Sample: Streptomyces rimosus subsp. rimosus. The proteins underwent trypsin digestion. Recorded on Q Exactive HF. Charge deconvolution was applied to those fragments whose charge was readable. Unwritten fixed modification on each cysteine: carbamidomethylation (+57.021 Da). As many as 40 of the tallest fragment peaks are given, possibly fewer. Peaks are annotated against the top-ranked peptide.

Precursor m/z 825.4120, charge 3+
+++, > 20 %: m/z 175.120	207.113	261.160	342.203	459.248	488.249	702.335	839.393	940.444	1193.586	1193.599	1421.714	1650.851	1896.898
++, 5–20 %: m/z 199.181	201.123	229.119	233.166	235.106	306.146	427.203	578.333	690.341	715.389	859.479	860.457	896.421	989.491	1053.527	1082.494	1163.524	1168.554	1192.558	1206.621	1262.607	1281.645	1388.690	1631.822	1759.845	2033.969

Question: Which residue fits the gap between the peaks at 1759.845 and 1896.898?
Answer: The separation is 137.053, consistent with histidine (H) at residue mass 137.059.

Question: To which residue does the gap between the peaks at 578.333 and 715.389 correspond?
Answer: The spacing comes out at 137.056. That corresponds to histidine (H), residue mass 137.059.

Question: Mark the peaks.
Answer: y1+ +R = 175.120, y3+ +HF = 459.248, y6+ +GAD = 702.335, y7+ +H = 839.393, y8+ +T = 940.444, y9+ +L = 1053.527, y10+ +D = 1168.554, y11+ +I = 1281.645, y15+ = 1759.845, y16+ +H = 1896.898, y17+ +H = 2033.969, b3+ +LLD = 342.203, b5+ +VH = 578.333, b6+ +H = 715.389, b10+ = 1193.599, b12+ +ID = 1421.714, a2+ = 199.181, internal-TV = 201.123, internal-LD = 229.119

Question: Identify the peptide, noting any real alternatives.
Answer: LLDVHHYTVDIDLTHGADHFR
Confidence: 98%